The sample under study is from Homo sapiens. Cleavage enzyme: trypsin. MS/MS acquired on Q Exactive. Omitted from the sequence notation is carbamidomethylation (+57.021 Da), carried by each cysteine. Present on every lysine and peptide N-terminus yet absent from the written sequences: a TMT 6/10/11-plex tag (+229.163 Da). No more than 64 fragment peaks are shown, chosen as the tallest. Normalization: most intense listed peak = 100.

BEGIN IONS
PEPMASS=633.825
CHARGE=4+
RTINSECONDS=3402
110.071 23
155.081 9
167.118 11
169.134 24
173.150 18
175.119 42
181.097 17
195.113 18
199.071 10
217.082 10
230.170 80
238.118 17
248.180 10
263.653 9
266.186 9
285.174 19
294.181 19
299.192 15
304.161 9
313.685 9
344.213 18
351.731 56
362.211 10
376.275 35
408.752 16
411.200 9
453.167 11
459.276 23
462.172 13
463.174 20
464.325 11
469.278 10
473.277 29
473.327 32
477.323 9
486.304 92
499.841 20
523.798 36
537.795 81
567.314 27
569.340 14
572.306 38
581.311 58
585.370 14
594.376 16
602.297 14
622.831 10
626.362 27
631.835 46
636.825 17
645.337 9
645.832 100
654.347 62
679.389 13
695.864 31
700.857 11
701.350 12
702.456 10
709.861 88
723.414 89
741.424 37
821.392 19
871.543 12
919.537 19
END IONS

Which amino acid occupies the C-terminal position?
R, arginine.

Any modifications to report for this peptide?
Yes. Reportable: phosphorylation on T14.

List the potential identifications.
{"KDNEESEQPPVPGT(ph)PTLR": 0.99}

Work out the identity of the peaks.
175.12 y1
486.30 y4
821.39 y7
411.20 y7++
702.46 b2
351.73 b2++
408.75 b3++
473.28 b4++
537.80 b5++
581.31 b6++
645.83 b7++
709.86 b8++
469.28 y4-NH3
569.34 y5-H3PO4
285.17 y5-H3PO4++
626.36 y6-H3PO4
313.69 y6-H3PO4++
723.41 y7-H3PO4
362.21 y7-H3PO4++
919.54 y9-H3PO4
572.31 b6-H2O++
636.83 b7-H2O++
700.86 b8-H2O++
701.35 b8-NH3++
155.08 internal PG
167.12 internal PP-CO
195.11 internal PP
199.07 internal ES-H2O
217.08 internal ES
294.18 internal PPV
230.17 cleaved tag

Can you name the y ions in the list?
y1, y4 and y7.

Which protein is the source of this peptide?
ATP-binding cassette sub-family C member 4 (ABCC4, O15439), residues 633 to 650.

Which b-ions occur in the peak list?
b2, b3, b4, b5, b6, b7 and b8.

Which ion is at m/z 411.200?
m/z: 411.200 | Ion: y7++ | Description: the last 7 residues (PGTPTLR), charge 2+